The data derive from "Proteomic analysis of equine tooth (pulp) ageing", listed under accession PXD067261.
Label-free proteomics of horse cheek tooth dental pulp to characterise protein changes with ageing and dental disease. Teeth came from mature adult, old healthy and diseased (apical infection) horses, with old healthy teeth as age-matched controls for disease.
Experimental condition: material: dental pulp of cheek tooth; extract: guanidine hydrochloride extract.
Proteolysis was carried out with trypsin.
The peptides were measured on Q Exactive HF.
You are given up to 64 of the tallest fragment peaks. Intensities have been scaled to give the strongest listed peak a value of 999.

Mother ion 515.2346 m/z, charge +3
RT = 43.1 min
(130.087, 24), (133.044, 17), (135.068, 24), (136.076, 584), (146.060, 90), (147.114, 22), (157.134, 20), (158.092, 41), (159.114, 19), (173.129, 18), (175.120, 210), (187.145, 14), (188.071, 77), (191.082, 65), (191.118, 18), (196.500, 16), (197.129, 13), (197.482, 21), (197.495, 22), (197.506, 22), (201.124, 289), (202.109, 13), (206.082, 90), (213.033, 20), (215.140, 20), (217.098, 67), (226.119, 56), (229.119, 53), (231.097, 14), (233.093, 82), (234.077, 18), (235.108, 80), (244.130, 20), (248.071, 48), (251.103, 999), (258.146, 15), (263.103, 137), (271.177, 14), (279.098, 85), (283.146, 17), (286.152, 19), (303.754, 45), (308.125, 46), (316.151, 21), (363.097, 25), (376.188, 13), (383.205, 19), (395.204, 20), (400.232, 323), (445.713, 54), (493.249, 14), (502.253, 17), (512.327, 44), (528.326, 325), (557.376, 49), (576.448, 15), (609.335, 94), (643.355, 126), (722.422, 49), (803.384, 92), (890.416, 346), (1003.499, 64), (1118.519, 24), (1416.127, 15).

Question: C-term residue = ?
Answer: Arginine [R].

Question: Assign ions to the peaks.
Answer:
* 175.12 = y1 +R
* 400.23 = y3 +PQ
* 528.33 = y4 +K
* 643.36 = y5 +D
* 803.38 = y6 +C(cam)
* 890.42 = y7 +S
* 445.71 = y7²⁺
* 1003.50 = y8 +I
* 502.25 = y8²⁺
* 1118.52 = y9 +D
* 279.10 = b2 +DY
* 158.09 = y1-NH3
* 286.15 = y2-NH3
* 383.21 = y3-NH3
* 493.25 = y8-H2O²⁺
* 251.10 = a2
* 173.13 = internal-IS-CO
* 201.12 = internal-IS
* 226.12 = internal-PQ
* 229.12 = internal-DI
* 235.11 = internal-FD-CO
* 244.13 = internal-DK
* 248.07 = internal-SC(cam)
* 263.10 = internal-FD
* 316.15 = internal-DIS
* 363.10 = internal-SC(cam)D
* 376.19 = internal-FDI
* 133.04 = Imm-C(cam)
* 136.08 = Imm-Y

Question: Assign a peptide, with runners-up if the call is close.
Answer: DYFDISC(cam)DKPQR
Confidence: 0.99

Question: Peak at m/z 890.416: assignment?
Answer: m/z: 890.416 | Ion: y7 | Description: the last 7 residues (SCDKPQR), charge 1+

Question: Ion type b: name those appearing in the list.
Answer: b2.

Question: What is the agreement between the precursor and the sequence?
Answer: Expected m/z 515.2330; deviation +3.0 ppm.